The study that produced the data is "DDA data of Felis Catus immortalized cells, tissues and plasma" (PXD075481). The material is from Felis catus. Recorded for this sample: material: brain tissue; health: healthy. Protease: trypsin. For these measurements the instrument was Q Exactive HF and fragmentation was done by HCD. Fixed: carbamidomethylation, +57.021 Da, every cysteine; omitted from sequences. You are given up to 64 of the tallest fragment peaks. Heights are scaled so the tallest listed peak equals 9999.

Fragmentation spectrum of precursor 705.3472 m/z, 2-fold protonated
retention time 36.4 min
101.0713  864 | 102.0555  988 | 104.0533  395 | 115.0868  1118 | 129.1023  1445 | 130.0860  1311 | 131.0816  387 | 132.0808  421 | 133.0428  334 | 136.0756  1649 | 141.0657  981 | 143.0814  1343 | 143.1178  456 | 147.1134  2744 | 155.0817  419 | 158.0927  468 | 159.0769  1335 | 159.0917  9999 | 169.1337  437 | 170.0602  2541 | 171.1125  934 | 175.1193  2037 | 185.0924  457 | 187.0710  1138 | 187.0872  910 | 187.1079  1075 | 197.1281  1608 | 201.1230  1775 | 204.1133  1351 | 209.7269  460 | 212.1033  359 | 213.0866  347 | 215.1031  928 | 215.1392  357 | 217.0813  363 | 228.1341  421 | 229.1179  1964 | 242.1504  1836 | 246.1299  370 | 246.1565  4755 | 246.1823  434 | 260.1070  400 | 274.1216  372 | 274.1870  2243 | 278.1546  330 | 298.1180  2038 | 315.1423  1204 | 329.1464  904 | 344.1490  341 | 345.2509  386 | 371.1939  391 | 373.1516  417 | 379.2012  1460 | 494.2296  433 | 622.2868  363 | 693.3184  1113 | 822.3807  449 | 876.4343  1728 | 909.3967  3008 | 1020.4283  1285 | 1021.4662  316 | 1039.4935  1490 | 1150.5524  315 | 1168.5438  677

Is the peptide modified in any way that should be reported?
No reportable modification.

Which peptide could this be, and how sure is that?
AAVEYGTEEDVVK 99%

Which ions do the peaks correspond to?
- 102.0555: immonium E
- 115.0868: a2
- 129.1023: y1-H2O
- 130.0860: y1-NH3
- 136.0756: immonium Y
- 143.0814: b2
- 147.1134: y1
- 242.1504: b3
- 246.1823: y2
- 344.1490: int EDV
- 345.2509: y3
- 371.1939: b4
- 876.4343: y8
- 1039.4935: y9
- 1168.5438: y10

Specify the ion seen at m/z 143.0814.
At m/z 143.0814 the ion is b2, which denotes the first 2 residues (AA), charge 1+.

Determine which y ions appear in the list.
y1, y2, y3, y8, y9 and y10.